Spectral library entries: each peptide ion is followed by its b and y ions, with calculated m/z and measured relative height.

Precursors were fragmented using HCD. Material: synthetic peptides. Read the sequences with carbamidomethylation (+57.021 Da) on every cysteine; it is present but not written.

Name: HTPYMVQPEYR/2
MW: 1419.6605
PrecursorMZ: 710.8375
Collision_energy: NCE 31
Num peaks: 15
175.12 3 y1
239.11 59 b2
338.18 10 y2
499.23 1 b4
564.28 8 y4
591.78 4 y9 2+
630.27 1 b5
642.31 2 y10 2+
692.34 5 y5
791.40 7 y6
857.40 1 b7
922.45 9 y7
1085.51 6 y8
1182.56 100 y9
1283.61 6 y10

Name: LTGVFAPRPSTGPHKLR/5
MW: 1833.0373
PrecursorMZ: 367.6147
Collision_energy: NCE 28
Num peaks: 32
175.12 3 y1
208.65 1 y3 2+
215.14 3 b2
272.16 2 b3
277.18 2 y4 2+
288.20 3 y2
325.71 4 y5 2+
331.53 1 y9 3+
354.22 2 y6 2+
371.23 7 b4
383.56 2 y10 3+
404.74 1 y7 2+
415.91 100 y11 3+
416.30 7 y3
439.59 26 y12 3+
448.26 1 y8 2+
470.27 1 b9 2+
488.61 6 y13 3+
496.79 4 y9 2+
518.30 4 b5
521.64 1 y14 3+
540.64 1 y15 3+
553.36 6 y4
574.84 1 y10 2+
623.36 4 y11 2+
650.41 1 y5
658.88 1 y12 2+
707.43 1 y6
732.42 1 y13 2+
808.48 1 y7
895.51 1 y8
992.56 1 y9

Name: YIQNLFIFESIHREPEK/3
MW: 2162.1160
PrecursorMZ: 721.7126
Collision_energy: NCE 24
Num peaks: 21
147.11 4 y1
277.15 20 b2
373.21 3 y3
405.21 7 b3
498.27 2 y8 2+
519.26 3 b4
562.79 1 y9 2+
632.34 4 b5
636.32 5 y10 2+
658.35 3 y5
692.86 9 y11 2+
766.40 25 y12 2+
795.41 2 y6
822.94 11 y13 2+
879.96 35 y14 2+
908.49 1 y7
943.99 85 y15 2+
944.49 100 b15 2+
995.53 3 y8
1000.53 7 y16 2+
1271.64 1 y10

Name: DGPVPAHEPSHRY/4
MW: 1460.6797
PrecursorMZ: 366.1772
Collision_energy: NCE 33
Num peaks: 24
173.06 11 b2
182.08 9 y1
238.12 8 y3 2+
270.11 2 b3
281.64 1 y4 2+
309.15 7 y7 3+
330.17 19 y5 2+
332.83 2 y8 3+
337.67 1 b7 2+
338.18 8 y2
365.18 52 y9 3+
369.18 1 b4
398.20 3 y10 3+
463.22 43 y7 2+
466.23 4 b5
475.24 14 y3
498.74 24 y8 2+
547.26 50 y9 2+
562.27 17 y4
596.80 2 y10 2+
659.33 100 y5
788.37 23 y6
925.43 4 y7
996.46 2 y8

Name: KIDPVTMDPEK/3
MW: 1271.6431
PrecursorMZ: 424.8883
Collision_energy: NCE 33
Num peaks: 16
147.11 26 y1
187.11 3 y3 2+
242.19 3 b2
276.16 9 y2
310.14 1 y5 2+
357.21 34 b3
360.67 1 y6 2+
373.21 100 y3
393.21 2 b7 2+
454.27 39 b4
488.24 20 y4
553.33 15 b5
619.28 13 y5
654.38 3 b6
720.32 34 y6
819.39 1 y7